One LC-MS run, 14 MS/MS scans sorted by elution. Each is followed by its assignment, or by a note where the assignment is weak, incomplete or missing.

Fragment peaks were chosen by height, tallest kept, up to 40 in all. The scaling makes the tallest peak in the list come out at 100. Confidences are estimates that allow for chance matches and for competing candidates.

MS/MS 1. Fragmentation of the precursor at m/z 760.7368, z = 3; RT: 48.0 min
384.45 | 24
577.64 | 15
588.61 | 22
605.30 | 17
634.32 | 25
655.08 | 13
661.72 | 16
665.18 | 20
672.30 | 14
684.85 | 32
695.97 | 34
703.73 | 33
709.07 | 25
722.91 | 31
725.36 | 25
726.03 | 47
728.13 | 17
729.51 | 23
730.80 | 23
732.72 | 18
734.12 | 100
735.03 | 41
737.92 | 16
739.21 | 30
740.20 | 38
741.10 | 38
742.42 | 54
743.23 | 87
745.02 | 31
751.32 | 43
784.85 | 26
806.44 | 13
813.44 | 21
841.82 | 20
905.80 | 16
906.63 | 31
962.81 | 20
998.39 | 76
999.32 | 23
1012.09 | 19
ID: [Carbamidomethyl]-DIALEITVTNSPSDPRNPRK 0.45; or D[Carbamidomethyl]IALEITVTNSPSDPRNPRK 0.20
Precursor neutral mass: 2279.189 Da
Marked peaks (first sequence): 384.45 y6^2, 577.64 y10^2, 634.32 y11^2, 684.85 y12^2, 703.73 y19^3, 784.85 y14^2, 813.44 b7, 841.82 y15^2, 905.80 y16^2, 962.81 y17^2, 998.39 y18^2

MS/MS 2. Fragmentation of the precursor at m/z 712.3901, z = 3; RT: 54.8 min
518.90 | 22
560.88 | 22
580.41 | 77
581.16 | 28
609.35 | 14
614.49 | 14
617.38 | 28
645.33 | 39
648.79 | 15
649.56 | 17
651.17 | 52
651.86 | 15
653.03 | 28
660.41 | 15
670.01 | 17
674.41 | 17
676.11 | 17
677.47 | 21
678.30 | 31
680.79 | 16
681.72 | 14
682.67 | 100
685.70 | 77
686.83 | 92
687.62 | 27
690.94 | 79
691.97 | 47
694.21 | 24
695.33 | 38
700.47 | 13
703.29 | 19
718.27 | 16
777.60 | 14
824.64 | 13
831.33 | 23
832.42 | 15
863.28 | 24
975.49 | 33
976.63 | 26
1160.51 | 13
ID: ILEAHQNVAQLSLTEAQ[Deamidated]LR 0.30
Precursor neutral mass: 2134.148 Da
Marked peaks: 580.41 y10^2, 609.35 b11^2, 617.38 y5, 653.03 b12^2, 674.41 b6-H2O, 700.47 b13-H2O^2 or y6-H2O, 718.27 y6, 824.64 b15^2, 831.33 y7, 832.42 y7 M+1

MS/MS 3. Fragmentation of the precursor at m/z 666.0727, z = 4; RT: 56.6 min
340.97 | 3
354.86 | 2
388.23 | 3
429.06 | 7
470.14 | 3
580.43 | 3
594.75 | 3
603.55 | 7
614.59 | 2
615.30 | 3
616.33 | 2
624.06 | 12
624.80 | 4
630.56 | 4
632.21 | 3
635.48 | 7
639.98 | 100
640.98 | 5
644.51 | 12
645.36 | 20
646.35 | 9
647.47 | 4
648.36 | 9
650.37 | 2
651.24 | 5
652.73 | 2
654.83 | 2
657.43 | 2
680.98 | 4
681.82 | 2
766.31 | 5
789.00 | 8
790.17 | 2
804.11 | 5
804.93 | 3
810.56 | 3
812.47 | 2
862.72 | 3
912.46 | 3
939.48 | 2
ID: [Carbamidomethyl]-RGFEVVYMTEPIDEYC[Carbamidomethyl]VQQLK 0.35
Precursor neutral mass: 2660.262 Da
Marked peaks: 615.30 y5, 635.48 b10^2, 648.36 y10^2

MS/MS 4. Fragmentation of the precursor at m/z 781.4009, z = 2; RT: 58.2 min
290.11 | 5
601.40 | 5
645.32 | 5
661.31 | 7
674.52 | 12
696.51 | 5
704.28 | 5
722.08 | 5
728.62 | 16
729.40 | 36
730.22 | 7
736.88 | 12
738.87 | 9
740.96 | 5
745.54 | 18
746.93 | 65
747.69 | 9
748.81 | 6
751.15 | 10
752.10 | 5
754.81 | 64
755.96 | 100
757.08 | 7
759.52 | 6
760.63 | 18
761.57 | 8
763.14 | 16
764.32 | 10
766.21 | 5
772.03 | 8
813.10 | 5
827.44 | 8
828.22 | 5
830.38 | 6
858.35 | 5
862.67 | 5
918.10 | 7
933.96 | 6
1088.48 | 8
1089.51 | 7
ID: [Carbamidomethyl]-LFGVDDGSLQQVAR 0.40
Precursor neutral mass: 1560.787 Da
Marked peaks: 290.11 a2, 601.40 y5, 704.28 b6, 830.38 b8-H2O, 858.35 y8, 1088.48 y10

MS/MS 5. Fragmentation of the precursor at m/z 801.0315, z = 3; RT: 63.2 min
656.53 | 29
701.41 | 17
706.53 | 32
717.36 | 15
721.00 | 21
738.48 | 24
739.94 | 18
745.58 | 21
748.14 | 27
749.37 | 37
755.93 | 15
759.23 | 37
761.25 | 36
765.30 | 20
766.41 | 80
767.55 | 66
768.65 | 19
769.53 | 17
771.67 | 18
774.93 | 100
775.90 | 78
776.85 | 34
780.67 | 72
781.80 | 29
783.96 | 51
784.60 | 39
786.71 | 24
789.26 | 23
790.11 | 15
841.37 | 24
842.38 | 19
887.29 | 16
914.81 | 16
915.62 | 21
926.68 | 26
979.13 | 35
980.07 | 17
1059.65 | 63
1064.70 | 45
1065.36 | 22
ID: no reliable match
Precursor neutral mass: 2400.073 Da

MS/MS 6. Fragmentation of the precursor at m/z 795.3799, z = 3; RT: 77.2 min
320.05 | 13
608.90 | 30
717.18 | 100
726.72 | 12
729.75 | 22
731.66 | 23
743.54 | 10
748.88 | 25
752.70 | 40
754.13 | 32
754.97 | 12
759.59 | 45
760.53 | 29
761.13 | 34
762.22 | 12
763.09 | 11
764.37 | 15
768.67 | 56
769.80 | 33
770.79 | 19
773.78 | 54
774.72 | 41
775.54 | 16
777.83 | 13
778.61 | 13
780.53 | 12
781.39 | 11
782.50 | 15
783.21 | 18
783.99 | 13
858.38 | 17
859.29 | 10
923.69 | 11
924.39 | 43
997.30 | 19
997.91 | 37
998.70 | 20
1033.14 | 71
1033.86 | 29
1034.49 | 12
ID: [Carbamidomethyl]-DFAFMQENQPTWKDITDLK 0.25; or D[Carbamidomethyl]FAFMQENQPTWKDITDLK 0.10
Precursor neutral mass: 2383.118 Da
Marked peaks (first sequence): 320.05 b2, 608.90 y10^2, 729.75 y12^2, 858.38 y14^2, 924.39 y15^2, 997.91 y16^2, 1033.14 y17^2

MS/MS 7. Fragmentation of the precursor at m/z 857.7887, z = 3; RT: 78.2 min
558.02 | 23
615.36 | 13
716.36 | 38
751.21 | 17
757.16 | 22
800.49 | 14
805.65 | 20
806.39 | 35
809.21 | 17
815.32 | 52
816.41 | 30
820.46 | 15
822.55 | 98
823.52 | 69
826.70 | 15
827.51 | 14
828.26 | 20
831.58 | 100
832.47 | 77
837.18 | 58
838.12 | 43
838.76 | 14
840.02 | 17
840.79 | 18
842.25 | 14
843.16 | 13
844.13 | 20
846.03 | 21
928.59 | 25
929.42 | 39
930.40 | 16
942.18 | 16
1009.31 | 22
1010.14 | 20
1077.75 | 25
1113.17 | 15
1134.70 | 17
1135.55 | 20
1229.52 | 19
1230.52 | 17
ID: [Carbamidomethyl]-VFNHC[Carbamidomethyl]LTGSGVIDWLVSNKLVR 0.35
Precursor neutral mass: 2570.344 Da
Marked peaks: 558.02 y9^2, 615.36 b11^2 or y10^2, 716.36 y6, 815.32 y7, 816.41 y7 M+1, 822.55 b14^2, 828.26 b6, 928.59 y8 or b16^2, 929.42 b7 or y17^2, 1009.31 y18^2, 1077.75 y19^2, 1134.70 y20^2, 1229.52 b11 or y10

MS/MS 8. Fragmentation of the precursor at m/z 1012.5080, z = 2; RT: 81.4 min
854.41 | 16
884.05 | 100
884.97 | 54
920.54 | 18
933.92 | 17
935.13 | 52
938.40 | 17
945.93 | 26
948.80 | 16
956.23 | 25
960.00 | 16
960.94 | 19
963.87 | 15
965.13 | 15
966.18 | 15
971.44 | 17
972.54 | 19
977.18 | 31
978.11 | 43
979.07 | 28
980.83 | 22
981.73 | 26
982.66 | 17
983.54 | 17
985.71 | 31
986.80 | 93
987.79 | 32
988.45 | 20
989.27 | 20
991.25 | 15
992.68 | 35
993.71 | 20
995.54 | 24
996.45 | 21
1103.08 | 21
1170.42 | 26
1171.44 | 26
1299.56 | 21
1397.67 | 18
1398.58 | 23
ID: [Carbamidomethyl]-SLPASLVEPDFVMTDFAK 0.40
Precursor neutral mass: 2023.001 Da
Marked peaks: 854.41 b8, 884.05 y16^2, 1170.42 y10, 1299.56 y11, 1398.58 y12

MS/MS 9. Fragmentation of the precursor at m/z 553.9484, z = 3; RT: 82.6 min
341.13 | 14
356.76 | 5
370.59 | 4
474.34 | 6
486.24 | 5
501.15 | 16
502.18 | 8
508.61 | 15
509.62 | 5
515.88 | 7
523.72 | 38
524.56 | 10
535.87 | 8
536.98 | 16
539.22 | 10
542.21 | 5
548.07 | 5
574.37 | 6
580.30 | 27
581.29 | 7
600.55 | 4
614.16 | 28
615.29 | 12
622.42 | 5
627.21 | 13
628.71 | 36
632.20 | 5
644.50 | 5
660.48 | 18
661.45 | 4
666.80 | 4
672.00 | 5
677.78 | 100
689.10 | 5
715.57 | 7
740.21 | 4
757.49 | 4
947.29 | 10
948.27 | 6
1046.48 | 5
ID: IEEFLE[Carbamidomethyl]EVLC[Carbamidomethyl]PPK 0.10; or IEEFLEE[Carbamidomethyl]VLC[Carbamidomethyl]PPK 0.10; or [Carbamidomethyl]-IEEFLEEVLC[Carbamidomethyl]PPK 0.10
Precursor neutral mass: 1658.823 Da
Marked peaks (first sequence): 341.13 y3, 474.34 b7^2, 501.15 y4, 523.72 b8^2, 548.07 parent-H2O^3, 580.30 b9^2, 614.16 y5, 615.29 y5 M+1, 632.20 b5, 660.48 b10^2, 757.49 b12^2, 947.29 b7, 948.27 b7 M+1, 1046.48 b8

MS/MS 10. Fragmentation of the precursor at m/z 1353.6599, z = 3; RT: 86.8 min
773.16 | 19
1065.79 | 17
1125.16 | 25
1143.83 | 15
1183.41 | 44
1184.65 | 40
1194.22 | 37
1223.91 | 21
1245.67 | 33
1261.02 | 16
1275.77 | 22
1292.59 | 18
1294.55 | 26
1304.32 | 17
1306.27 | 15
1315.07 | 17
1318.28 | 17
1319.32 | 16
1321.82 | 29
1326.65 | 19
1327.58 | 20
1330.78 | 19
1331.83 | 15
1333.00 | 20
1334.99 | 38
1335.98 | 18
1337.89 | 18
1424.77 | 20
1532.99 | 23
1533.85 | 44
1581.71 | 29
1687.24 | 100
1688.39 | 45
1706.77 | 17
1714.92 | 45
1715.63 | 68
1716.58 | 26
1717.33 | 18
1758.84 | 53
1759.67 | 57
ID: DAENLSGPPIGSFTLIDSEESQLLTC[Carbamidomethyl]TDVQGLAVSHTR via the M+1 peak 0.40; or DAENLSGPPIGSFTLIDSEESQLLTC[Carbamidomethyl]TDVQ[Deamidated]GLAVSHTR 0.05; or DAENLSGPPIGSFTLIDSEESQ[Deamidated]LLTC[Carbamidomethyl]TDVQGLAVSHTR 0.05
Precursor neutral mass: 4057.958 Da (M+1 peak)
Marked peaks (first sequence): 773.16 y14^2, 1143.83 y32^3, 1223.91 y22^2, 1315.07 y37^3, 1532.99 y28^2, 1714.92 y32^2, 1758.84 y33^2

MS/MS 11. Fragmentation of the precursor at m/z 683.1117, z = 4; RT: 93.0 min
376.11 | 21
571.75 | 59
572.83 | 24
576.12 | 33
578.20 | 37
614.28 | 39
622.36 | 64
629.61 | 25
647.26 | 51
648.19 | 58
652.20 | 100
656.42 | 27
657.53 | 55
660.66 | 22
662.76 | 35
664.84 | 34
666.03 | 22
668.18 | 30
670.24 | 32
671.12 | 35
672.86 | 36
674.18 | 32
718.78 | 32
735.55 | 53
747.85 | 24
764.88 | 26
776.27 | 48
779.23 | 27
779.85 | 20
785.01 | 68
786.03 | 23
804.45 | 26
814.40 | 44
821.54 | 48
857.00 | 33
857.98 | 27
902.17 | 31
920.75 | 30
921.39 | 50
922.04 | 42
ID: [Carbamidomethyl]-KSLEGDLEDLKDQIAQLEASLSAAK 0.30
Precursor neutral mass: 2728.418 Da
Marked peaks: 376.11 y4, 571.75 b15^3, 576.12 y6, 647.26 y7, 656.42 y13-H2O^2, 718.78 b19^3, 747.85 b20^3, 764.88 b13^2, 776.27 y8, 821.54 b14^2, 857.00 b15^2, 921.39 b16^2

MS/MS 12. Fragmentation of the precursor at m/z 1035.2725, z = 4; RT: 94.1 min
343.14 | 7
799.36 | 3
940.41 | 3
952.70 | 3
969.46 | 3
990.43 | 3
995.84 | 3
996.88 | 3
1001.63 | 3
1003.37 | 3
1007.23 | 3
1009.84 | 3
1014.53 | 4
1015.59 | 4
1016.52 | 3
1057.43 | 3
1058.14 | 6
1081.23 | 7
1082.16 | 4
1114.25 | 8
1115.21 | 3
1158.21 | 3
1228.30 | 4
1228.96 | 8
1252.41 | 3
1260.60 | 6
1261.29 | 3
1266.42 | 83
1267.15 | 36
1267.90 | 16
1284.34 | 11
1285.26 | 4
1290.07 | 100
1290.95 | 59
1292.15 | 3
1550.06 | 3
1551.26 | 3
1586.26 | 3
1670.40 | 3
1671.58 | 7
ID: [Carbamidomethyl]-DKAPGQLEC[Carbamidomethyl]ETAIAALNSC[Carbamidomethyl]LRDLDQASLAAVSQQLAPR 0.15; or DKAPGQLEC[Carbamidomethyl]ETAIAALNSC[Carbamidomethyl]LRDLD[Carbamidomethyl]QASLAAVSQQLAPR 0.10; or DKAPGQLEC[Carbamidomethyl]ETAIAALNSC[Carbamidomethyl]LRD[Carbamidomethyl]LDQASLAAVSQQLAPR 0.10
Precursor neutral mass: 4137.061 Da
Marked peaks (first sequence): 343.14 y3, 799.36 y7, 969.46 y9, 1266.42 b35^3, 1290.07 b36^3 or y24-H2O^2, 1550.06 b28^2, 1670.40 b31^2

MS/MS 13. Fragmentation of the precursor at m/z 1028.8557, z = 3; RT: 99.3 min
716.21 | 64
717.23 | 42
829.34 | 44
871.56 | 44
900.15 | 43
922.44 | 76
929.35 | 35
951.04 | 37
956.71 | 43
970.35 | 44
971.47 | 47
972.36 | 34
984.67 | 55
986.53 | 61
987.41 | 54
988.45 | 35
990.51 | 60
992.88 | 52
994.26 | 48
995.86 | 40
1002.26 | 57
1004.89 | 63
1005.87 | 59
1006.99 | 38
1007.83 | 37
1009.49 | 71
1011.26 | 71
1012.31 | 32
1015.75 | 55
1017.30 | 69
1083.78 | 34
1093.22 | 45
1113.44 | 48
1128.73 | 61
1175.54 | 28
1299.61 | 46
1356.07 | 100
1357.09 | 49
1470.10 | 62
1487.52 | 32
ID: [Carbamidomethyl]-LTLSGDVGELASGDLGLDDLDAALNNLEVK 0.35
Precursor neutral mass: 3083.545 Da
Marked peaks: 716.21 y6, 829.34 y7, 929.35 b9, 971.47 y9, 972.36 y9 M+1, 986.53 y19^2, 1093.22 b22^2, 1113.44 b11, 1128.73 b23^2, 1356.07 b27^2, 1470.10 b29^2

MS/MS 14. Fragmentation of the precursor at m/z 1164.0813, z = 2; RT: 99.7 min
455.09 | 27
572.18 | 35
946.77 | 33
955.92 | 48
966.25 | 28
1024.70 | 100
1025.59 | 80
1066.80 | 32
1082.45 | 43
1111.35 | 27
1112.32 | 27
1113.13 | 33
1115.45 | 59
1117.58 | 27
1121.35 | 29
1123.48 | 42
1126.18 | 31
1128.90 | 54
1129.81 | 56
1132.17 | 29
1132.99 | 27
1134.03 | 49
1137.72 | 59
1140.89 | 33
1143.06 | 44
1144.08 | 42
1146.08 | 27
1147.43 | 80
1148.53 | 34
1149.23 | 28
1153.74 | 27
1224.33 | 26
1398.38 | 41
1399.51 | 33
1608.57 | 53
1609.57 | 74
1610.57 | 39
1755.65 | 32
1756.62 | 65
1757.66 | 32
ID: [Carbamidomethyl]-NSTIVFPLPVDMLQGIMGSNH 0.30
Precursor neutral mass: 2326.148 Da
Marked peaks: 455.09 b4-H2O, 572.18 b5, 1398.38 y13, 1399.51 y13 M+1, 1608.57 y15, 1755.65 y16

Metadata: The protease here was trypsin. Acquired with CID fragmentation. Fragments were measured at unit resolution, so match them within 0.5 m/z.